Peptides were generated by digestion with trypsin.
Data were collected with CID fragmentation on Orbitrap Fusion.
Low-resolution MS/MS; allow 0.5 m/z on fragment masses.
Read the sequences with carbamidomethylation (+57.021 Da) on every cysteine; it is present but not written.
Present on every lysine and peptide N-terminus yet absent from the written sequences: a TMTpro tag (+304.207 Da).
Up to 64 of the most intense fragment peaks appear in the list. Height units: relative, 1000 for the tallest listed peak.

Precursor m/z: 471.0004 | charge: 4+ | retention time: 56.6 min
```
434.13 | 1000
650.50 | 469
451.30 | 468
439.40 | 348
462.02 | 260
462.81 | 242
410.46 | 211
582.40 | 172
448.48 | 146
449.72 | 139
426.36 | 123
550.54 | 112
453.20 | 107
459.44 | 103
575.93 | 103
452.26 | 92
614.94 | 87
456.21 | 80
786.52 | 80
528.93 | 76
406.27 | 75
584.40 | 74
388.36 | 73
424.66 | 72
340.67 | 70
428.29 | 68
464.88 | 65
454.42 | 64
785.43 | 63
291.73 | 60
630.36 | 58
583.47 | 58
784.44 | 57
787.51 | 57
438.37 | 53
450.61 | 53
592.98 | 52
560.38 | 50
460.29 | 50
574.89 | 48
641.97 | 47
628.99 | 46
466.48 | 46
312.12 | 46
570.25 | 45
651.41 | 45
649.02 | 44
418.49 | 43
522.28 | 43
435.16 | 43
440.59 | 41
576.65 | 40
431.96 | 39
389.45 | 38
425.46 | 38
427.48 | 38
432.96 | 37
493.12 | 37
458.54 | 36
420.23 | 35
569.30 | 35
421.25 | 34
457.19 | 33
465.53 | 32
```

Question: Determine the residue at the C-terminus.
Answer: Lysine, symbol K.

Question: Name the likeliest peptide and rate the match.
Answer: TYQQHHEAMK
ID confidence: 99%
Lower-ranked matches: nothing close

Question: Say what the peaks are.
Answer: 434.13 b8^3+; 650.50 b8^2+; 451.30 y1; 410.46 b7^3+; 582.40 y2; 550.54 b6^2+; 452.26 y1 isotope; 614.94 b7^2+; 406.27 b1; 583.47 y2 isotope; 569.30 b2

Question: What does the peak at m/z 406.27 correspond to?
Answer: Ion: b1. m/z: 406.27. Corresponds to the first residue (T), charge 1+.